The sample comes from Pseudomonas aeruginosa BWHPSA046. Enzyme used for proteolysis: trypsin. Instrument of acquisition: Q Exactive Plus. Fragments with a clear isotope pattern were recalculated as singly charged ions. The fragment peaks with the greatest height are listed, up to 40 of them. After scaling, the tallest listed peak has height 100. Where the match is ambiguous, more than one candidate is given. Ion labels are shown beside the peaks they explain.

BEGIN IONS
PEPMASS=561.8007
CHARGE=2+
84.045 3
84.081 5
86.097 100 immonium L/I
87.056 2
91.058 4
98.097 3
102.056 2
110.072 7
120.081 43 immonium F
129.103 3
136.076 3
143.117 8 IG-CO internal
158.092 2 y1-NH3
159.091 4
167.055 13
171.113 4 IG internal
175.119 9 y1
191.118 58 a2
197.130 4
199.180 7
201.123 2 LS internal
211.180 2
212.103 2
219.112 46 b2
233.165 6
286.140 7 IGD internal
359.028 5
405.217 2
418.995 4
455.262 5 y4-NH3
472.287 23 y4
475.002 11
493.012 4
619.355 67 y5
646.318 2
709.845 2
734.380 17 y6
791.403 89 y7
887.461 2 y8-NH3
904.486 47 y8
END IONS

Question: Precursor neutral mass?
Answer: 1121.587 Da, obtained as 2 × (m/z − 1.00728).

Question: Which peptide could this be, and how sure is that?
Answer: AFIGDFPLSR
Reliability: 0.99

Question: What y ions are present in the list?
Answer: y1, y4, y5, y6, y7 and y8.

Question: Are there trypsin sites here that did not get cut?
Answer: Missed sites: 0.